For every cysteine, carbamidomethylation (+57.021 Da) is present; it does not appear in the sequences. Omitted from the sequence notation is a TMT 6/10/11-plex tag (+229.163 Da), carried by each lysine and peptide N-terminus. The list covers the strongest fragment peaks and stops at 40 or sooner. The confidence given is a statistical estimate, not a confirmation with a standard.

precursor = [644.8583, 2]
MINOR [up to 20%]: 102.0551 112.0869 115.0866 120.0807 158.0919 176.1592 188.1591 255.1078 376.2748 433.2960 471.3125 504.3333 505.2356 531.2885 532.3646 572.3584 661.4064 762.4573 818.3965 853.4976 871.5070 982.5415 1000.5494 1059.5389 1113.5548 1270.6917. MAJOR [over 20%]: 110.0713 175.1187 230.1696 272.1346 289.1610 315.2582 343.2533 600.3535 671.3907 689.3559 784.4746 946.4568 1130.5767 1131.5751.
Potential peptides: {"LQEALSENR": "99%"}
Mods: only the fixed ones | Monoisotopic mass: 1287.6986 Da | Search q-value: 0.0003 | Neutral mass: 1287.702 Da | Order not fixed by the main ion series: none
Peak identities: {"cleaved tag": 230.1696, "y2": 289.1610, "y1": 175.1187, "b4": 671.3907, "b1": 343.2533, "b3": 600.3535, "y8": 946.4568, "b5": 784.4746, "y2-NH3": 272.1346, "y6": 689.3559, "a1": 315.2582, "b7": 1000.5494, "b2": 471.3125, "b6": 871.5070, "imm. R-NH3": 112.0869, "y1-NH3": 158.0919, "y7": 818.3965, "imm. E": 102.0551, "b6-H2O": 853.4976, "y4": 505.2356, "b7-H2O": 982.5415, "a3": 572.3584}

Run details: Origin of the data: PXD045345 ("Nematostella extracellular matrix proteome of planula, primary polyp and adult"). The sample was prepared from Nematostella vectensis. Conditions of this sample: material: decellularized mesoglea (extracellular matrix). Digest: trypsin. The mass spectrometer used for acquisition was Q Exactive.